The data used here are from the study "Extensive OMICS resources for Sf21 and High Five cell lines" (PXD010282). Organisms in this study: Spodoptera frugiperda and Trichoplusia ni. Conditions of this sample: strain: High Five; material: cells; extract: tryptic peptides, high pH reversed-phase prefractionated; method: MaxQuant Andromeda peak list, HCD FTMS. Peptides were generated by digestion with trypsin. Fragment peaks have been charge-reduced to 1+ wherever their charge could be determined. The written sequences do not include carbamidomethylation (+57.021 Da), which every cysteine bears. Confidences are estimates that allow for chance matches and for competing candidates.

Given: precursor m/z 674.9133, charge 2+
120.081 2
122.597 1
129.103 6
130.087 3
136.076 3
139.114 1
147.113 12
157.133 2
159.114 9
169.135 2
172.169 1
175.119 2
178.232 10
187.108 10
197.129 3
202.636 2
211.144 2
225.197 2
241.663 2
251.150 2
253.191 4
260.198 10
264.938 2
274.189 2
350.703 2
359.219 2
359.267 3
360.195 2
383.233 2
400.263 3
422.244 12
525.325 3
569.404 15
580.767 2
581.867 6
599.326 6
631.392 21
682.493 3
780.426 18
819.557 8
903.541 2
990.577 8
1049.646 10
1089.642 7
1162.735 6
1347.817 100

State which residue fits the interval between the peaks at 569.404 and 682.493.
The gap amounts to 113.089; the matching residue is leucine or isoleucine (L/I) at residue mass 113.084.

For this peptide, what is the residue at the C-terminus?
It is lysine (K).

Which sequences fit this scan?
SVLTEHLPIVIK (prob. 0.99)

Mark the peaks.
129.103 [y1-H2O] | 130.087 [y1-NH3] | 147.113 [y1] | 159.114 [a2] | 187.108 [b2] | 211.144 [int(LP)] | 251.150 [int(HL)] | 260.198 [y2] | 359.267 [y3] | 383.233 [b4-H2O] | 525.325 [y9++] | 569.404 [y5] | 581.867 [y10++] | 631.392 [y11++] | 682.493 [y6] | 780.426 [b7] | 819.557 [y7] | 990.577 [b9] | 1049.646 [y9] | 1089.642 [b10] | 1162.735 [y10]

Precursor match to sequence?
The error is -0.4 ppm relative to the theoretical m/z of 674.9136.

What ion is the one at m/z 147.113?
That's y1 at m/z 147.113, in other words the last residue (K), charge 1+.